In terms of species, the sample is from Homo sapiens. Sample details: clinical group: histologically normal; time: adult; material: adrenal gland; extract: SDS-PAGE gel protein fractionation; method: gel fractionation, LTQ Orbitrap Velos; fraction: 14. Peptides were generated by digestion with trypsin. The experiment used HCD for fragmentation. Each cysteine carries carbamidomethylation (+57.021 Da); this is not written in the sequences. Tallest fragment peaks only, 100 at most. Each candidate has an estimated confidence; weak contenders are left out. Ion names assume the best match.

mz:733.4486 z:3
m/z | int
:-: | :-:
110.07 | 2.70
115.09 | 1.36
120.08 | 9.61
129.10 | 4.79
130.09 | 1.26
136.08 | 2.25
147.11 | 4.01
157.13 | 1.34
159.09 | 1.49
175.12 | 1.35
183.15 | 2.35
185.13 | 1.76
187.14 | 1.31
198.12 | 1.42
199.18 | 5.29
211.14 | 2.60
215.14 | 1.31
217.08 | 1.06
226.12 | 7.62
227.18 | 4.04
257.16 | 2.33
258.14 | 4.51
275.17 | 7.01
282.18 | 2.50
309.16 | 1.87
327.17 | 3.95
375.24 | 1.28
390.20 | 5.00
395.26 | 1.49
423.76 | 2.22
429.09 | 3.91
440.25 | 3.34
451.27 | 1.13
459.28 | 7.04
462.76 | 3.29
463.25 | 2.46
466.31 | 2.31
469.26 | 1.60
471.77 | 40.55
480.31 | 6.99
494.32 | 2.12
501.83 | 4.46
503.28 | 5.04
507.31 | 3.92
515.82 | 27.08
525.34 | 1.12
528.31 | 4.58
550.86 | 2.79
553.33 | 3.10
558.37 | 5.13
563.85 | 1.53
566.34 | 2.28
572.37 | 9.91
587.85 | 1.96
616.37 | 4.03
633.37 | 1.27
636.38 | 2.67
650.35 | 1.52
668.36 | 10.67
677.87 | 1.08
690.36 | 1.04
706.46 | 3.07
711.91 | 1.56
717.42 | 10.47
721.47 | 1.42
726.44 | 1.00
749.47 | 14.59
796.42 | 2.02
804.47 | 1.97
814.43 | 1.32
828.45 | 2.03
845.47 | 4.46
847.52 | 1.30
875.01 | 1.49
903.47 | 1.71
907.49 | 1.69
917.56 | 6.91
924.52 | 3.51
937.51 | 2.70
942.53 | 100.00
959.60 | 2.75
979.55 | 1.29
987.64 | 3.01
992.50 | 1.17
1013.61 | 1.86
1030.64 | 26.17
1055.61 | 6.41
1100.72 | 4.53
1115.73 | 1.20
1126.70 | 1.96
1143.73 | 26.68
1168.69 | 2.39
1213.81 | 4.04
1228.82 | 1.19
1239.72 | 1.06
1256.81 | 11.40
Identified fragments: 147.11: y1 | 275.17: y2 | 390.20: y3 | 503.28: y4 | 616.37: y5 | 717.42: y6 | 845.47: y7 | 942.53: y8 | 471.77: y8(2+) | 1055.61: y9 | 528.31: y9(2+) | 1168.69: y10 | 636.38: b5 | 749.47: b6 | 375.24: b6(2+) | 423.76: b7(2+) | 959.60: b8 | 480.31: b8(2+) | 1030.64: b9 | 515.82: b9(2+) | 1143.73: b10 | 572.37: b10(2+) | 1256.81: b11 | 130.09: y1-NH3 | 257.16: y2-H2O | 258.14: y2-NH3 | 828.45: y7-NH3 | 924.52: y8-H2O | 462.76: y8-H2O(2+) | 463.25: y8-NH3(2+) | 1013.61: b9-NH3 | 507.31: b9-NH3(2+) | 1126.70: b10-NH3 | 563.85: b10-NH3(2+) | 129.10: a1 | 721.47: a6 | 1115.73: a10 | 1228.82: a11 | 157.13: int LA-CO | 183.15: int LP-CO | 185.13: int LA | 187.14: int TL-CO | 198.12: int PQ-CO | 199.18: int LL-CO | 211.14: int LP | 215.14: int TL | 226.12: int PQ | 227.18: int LL | 282.18: int PLA | 309.16: int PQT-H2O | 327.17: int PQT | 395.26: int LPLA | 440.25: int LPQT | 553.33: int PQTLL | 668.36: int PQTLLD | 110.07: immonium H
Call: (+43.01)-LLKTHLPLALLPQTLLDQK
Probability correct: 0.95
Elemental formula: C102H176N26O27 | Theoretical neutral mass: 2197.3198 Da | Intensity explained: 81% | Measured neutral mass: 2197.324 Da